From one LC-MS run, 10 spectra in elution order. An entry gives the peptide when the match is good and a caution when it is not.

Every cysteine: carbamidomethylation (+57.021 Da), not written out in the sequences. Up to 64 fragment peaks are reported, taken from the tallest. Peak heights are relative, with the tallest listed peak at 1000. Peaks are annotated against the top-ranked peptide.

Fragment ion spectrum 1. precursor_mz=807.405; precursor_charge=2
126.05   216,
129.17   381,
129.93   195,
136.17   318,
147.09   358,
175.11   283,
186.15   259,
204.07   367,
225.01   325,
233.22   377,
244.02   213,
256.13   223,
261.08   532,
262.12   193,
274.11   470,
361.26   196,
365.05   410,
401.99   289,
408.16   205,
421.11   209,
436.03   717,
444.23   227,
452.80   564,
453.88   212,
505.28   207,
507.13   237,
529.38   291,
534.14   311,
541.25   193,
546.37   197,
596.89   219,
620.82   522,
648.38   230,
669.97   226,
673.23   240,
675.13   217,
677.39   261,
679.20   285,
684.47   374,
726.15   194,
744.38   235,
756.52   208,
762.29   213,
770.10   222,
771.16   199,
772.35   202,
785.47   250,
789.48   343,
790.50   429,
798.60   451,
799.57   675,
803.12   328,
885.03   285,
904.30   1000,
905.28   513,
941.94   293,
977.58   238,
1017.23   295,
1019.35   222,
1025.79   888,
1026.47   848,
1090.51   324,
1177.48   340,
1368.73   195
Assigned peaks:
mz,ion
261.08,b2
620.82,y10^2
798.60,parent-H2O^2
129.17,y1-H2O
233.22,a2
147.09,y1
136.17,immonium Y
677.39,y11^2
744.38,y6-H2O
669.97,b11^2
762.29,y6
505.28,y4
Assignment: FLIYAQ[Deamidated]DKETQEK, highly likely, 95%
Matched intensity: 19% | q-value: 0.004 | Source protein: Cadherin-2 (CDH2, P19022) | Precursor neutral mass: 1612.795 Da

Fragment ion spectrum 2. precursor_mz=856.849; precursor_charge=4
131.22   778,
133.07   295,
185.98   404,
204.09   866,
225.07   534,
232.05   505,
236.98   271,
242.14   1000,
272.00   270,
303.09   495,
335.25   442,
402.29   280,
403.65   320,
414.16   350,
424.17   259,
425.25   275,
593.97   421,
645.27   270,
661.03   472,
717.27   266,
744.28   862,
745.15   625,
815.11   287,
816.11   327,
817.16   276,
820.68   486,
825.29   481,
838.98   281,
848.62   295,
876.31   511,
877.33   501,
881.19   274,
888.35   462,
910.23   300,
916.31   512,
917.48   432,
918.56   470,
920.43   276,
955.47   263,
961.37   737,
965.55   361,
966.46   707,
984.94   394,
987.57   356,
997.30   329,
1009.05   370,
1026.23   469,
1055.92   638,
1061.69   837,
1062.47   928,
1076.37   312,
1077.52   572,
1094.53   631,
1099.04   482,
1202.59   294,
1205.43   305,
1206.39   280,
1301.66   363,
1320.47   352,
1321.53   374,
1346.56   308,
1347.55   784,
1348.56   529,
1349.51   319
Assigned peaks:
mz,ion
242.14,b2
744.28,y6
961.37,y24^3
1094.53,y18^2
916.31,y8
1026.23,y17^2
335.25,y2
984.94,y25^3
1320.47,y11
1076.37,y9
1205.43,y10
910.23,y15-H2O^2 or y15-NH3^2
1202.59,y20^2
815.11,y7
838.98,y14^2
1206.39,y10 isotope
402.29,b3
717.27,y12^2
Assignment: IQCAAGYEQSEHN[Deamidated]VCQDIDECTAGTHNCR, more likely than not, 80%; else IQCAAGYEQSEHNVCQ[Deamidated]DIDECTAGTHNCR, less likely, 5%; else IQCAAGYEQ[Deamidated]SEHNVCQDIDECTAGTHNCR, less likely, 5%
Same sequence; the site is what is uncertain.
Source protein: EGF-containing fibulin-like extracellular matrix protein 1 (EFEMP1, Q12805) | Precursor neutral mass: 3423.367 Da

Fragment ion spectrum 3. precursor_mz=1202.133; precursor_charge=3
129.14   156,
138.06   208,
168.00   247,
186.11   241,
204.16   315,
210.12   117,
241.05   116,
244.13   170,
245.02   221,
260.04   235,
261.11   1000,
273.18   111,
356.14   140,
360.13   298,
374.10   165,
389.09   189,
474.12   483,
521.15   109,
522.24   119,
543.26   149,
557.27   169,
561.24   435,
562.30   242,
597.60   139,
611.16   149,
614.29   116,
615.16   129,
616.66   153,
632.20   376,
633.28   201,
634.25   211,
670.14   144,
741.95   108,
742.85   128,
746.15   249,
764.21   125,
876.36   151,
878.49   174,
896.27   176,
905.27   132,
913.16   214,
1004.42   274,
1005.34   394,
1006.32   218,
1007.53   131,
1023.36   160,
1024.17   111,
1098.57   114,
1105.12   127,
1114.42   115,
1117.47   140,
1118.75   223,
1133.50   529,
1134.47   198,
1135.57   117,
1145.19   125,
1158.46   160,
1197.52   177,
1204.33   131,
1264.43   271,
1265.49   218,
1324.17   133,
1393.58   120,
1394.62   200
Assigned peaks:
mz,ion
261.11,y2
474.12,y4
561.24,y5
1005.34,y9
632.20,y6
360.13,y3
260.04,b2
1265.49,y11
633.28,y6 isotope
1394.62,y12
1134.47,y10
389.09,b3
374.10,y7^2
1023.36,b8
876.36,y8
543.26,y5-H2O
615.16,b5-H2O or y6-NH3
1135.57,y10 isotope
614.29,y6-H2O
1024.17,b8 isotope
Assignment: MQEDEFDQGNQEQEDNSNAEMEEEN[Deamidated]ASNVNK isolated at M+1, about even, 50%; else anything else, about even, 50%
Precursor neutral mass: 3603.377 Da (M+1 peak)

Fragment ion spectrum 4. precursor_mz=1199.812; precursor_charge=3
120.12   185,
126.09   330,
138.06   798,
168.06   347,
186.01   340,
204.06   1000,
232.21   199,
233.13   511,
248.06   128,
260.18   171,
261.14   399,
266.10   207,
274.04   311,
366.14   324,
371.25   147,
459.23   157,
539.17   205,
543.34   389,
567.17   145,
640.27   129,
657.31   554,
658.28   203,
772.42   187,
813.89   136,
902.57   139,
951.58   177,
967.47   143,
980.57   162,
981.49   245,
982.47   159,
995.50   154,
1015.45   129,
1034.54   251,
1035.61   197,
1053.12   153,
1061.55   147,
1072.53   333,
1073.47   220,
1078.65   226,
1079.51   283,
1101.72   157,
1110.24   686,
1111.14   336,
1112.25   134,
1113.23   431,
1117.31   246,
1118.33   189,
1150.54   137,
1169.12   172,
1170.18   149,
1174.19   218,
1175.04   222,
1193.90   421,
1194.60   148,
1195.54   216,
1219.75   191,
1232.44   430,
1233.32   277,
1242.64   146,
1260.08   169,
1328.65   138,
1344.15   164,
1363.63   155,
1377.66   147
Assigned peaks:
mz,ion
657.31,y6
1232.44,y11
1193.90,parent-H2O^3
543.34,y5
1072.53,y10
1233.32,y11 isotope
1117.31,y28^3
981.49,b16^2
1073.47,y10 isotope
1174.19,b19-H2O^2
1195.54,y20^2
539.17,a5
658.28,y6 isotope
232.21,y2
772.42,y7
120.12,immonium F
951.58,y16^2
1260.08,y21^2
1061.55,b17^2
567.17,b5
1328.65,y22^2
640.27,y6-NH3
1015.45,y9
248.06,b2
Assignment: SCDGFLTCHECLQSHECGWCGNEDNPTLGR isolated at M+1, almost certain, 99%
Matched intensity: 35% | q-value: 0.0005 | Source protein: Multiple epidermal growth factor-like domains protein 8 (MEGF8, Q7Z7M0) | Precursor neutral mass: 3596.414 Da (M+1 peak)

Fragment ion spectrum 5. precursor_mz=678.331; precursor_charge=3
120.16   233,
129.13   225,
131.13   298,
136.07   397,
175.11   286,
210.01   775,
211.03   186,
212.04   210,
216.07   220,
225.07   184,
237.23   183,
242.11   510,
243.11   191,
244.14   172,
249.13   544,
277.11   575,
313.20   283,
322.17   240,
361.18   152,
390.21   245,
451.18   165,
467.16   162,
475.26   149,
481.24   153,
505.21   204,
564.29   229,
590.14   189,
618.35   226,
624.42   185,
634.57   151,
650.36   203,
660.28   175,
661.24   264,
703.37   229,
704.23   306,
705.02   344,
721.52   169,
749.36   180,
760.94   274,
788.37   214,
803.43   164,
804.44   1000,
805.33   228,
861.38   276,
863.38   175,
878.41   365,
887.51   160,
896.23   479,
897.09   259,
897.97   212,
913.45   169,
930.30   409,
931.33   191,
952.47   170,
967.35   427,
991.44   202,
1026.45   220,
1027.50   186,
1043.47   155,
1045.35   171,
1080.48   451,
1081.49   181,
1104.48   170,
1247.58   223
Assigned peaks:
mz,ion
804.44,y13^2
242.11,b2
896.23,y15^2
930.30,b16^2
704.23,y11^2
175.11,y1
313.20,b3
861.38,y14^2
760.94,y12^2
322.17,y2
120.16,immonium F
564.29,y4
1247.58,y10
788.37,y6
624.42,y10^2
225.07,b2-NH3
1045.35,y8
451.18,y3
887.51,y15-H2O^2
Assignment: IQALSLCSDQQ[Deamidated]SHLEFR, about even, 50%; else IQALSLCSDQ[Deamidated]QSHLEFR, about even, 45%
Same sequence; the site is what is uncertain.
Source protein: Vitamin K-dependent protein S (PROS1, P07225) | Precursor neutral mass: 2031.971 Da

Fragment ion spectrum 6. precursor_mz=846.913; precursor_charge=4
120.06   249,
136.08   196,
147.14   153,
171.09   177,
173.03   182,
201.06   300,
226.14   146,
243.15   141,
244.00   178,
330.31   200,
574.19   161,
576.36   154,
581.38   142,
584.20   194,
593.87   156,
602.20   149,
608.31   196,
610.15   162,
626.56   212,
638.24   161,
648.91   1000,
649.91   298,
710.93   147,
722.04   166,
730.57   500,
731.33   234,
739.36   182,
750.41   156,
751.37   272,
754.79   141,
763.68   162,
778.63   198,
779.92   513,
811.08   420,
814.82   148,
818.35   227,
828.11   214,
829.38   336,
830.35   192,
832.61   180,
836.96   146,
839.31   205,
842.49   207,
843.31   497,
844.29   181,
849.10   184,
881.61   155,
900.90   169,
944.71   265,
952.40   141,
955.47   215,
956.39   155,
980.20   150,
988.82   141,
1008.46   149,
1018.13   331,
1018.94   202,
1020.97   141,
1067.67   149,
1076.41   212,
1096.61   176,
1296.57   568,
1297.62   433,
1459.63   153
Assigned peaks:
mz,ion
648.91,y11^2
1296.57,y11
779.92,y13^2
730.57,y12^2
1297.62,y11 isotope
1018.13,y17^2
751.37,b8
944.71,y16^2
120.06,immonium F
731.33,y6
818.35,y7
955.47,y8
626.56,b13^2
842.49,parent-H2O^4
136.08,immonium Y
171.09,b2
900.90,y15^2
638.24,b7
956.39,y8 isotope
1459.63,y12
602.20,y5
1067.67,y18^2
Assignment: LGAN[Deamidated]GSHIPQTSSVFSIEVYPEDHSELQSVR, highly likely, 85%; else anything else, less likely, 15%
Matched intensity: 45% | Source protein: Dystroglycan 1 (DAG1, Q14118) | Precursor neutral mass: 3383.623 Da

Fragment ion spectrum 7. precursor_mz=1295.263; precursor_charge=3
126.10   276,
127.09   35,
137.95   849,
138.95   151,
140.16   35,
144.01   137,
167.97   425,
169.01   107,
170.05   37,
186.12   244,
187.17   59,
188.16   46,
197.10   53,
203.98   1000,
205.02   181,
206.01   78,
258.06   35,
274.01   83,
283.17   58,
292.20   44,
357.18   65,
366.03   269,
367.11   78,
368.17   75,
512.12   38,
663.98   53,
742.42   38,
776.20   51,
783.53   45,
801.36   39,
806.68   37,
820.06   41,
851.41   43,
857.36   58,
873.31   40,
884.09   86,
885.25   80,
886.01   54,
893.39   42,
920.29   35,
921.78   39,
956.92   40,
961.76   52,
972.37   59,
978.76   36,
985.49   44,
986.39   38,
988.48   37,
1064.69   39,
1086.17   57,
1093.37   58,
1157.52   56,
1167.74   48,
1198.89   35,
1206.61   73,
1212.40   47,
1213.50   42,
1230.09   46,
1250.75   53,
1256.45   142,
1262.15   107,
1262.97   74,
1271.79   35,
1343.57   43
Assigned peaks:
mz,ion
972.37,b10
1093.37,y10
857.36,b9
197.10,b2
851.41,y8
1343.57,y12
956.92,y17^2
742.42,b8
Assignment: VPGQGSSEDDLQEEEQIEQAIKEHLNQGSSQETDK isolated at M+1, more likely than not, 80%; else VPGQGSSEDDLQEEEQ[Deamidated]IEQAIKEHLNQGSSQETDK, less likely, 5%; else anything else, less likely, 15%
A deamidated peptide is hard to tell from a heavier isotope of the unmodified one.
Source protein: Secretogranin-2 (SCG2, P13521) | Precursor neutral mass: 3882.767 Da (M+1 peak)

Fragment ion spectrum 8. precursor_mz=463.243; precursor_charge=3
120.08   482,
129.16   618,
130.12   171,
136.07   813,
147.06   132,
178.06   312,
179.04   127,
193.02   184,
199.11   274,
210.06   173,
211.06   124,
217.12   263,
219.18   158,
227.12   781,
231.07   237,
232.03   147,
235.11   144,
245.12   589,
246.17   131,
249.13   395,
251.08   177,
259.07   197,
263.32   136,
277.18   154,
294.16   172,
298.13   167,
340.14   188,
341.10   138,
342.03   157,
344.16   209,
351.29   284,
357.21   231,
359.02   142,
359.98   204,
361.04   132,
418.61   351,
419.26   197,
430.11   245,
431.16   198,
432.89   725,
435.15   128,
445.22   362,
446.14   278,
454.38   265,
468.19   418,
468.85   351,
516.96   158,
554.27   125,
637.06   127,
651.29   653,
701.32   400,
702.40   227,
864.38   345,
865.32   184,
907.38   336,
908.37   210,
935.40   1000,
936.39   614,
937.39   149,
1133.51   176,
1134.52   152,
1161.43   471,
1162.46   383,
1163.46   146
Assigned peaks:
mz,ion
136.07,immonium Y
227.12,b2
432.89,b8^2
1161.43,y9
468.19,y7^2
1162.46,y9 isotope
864.38,b8
199.11,a2
454.38,b4
419.26,y6^2
865.32,b8 isotope
516.96,b9-H2O^2
Assignment: PENIPAKNWYR, highly likely, 90%
Matched intensity: 27% | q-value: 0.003 | Source protein: Collagen alpha-2(I) chain (COL1A2, P08123) | Precursor neutral mass: 1386.707 Da

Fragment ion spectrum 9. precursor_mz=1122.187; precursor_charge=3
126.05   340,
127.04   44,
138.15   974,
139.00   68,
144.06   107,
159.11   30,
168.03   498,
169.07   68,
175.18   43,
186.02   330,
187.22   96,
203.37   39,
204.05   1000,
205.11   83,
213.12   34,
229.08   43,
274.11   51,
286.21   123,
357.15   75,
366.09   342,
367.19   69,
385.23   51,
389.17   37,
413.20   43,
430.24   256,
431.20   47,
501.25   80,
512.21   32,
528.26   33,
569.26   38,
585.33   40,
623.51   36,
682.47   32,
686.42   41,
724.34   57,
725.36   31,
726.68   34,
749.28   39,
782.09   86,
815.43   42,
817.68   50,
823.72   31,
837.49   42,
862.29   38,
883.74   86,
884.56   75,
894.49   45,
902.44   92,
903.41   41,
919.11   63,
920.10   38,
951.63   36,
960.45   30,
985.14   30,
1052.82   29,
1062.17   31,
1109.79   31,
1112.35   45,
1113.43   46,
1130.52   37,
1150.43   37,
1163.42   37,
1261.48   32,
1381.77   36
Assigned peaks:
mz,ion
430.24,y4
902.44,y9
501.25,y5
431.20,y4 isotope
229.08,b2
175.18,y1
413.20,y4-NH3
815.43,y8
903.41,y9 isotope
686.42,y7
585.33,b5
1130.52,y11
1261.48,y12
Assignment: VEIQDINDNAPSFSSDQIEMDISENAAPGTR isolated at M+1, highly likely, 85%; else anything else, less likely, 15%
Matched intensity: 13% | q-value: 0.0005 | Source protein: Protocadherin-17 (PCDH17, O14917) | Precursor neutral mass: 3363.539 Da (M+1 peak)

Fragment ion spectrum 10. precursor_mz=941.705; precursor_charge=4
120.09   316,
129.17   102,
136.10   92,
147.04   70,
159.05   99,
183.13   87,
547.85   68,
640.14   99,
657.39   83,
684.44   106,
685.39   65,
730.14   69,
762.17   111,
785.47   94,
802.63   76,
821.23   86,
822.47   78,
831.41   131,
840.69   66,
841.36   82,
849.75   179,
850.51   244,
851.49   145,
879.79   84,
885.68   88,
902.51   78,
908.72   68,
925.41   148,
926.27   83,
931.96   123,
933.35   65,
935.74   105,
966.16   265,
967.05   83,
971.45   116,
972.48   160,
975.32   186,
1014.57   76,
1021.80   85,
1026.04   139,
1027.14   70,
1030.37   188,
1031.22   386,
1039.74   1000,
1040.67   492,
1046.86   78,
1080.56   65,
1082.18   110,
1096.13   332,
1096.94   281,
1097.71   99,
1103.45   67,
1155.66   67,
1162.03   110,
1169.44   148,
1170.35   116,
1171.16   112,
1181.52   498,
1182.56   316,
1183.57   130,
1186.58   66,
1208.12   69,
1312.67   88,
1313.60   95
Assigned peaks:
mz,ion
1039.74,b17^2
1181.52,y10
1096.13,b18^2
120.09,immonium F
1182.56,y10 isotope
966.16,b16-H2O^2
1030.37,b17-H2O^2
975.32,b16^2
849.75,b14^2
925.41,b7
971.45,y8
762.17,b6
684.44,y6
640.14,b10^2
159.05,immonium W
785.47,y7
136.10,immonium Y
1312.67,y11
821.23,b13^2
926.27,b7 isotope
147.04,y1
Assignment: TRYDILYHTDFESGYSEIFLMPLWTSYTVSK isolated at M+1, about even, 60%; else anything else, about even, 40%
Precursor neutral mass: 3762.791 Da (M+1 peak)

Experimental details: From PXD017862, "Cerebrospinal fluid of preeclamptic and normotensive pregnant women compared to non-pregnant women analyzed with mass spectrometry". Sample origin: Homo sapiens. CSF (1 mL) taken before anesthetic administration, centrifuged within one hour, stored at -80 °C; label-free LC-MS/MS on an Orbitrap Fusion Lumos. Conditions of this sample: material: cerebrospinal fluid. Proteolytic enzyme: trypsin. The instrument was Orbitrap Fusion Lumos, and the fragmentation method was HCD. Fragment tolerance: 0.5 m/z.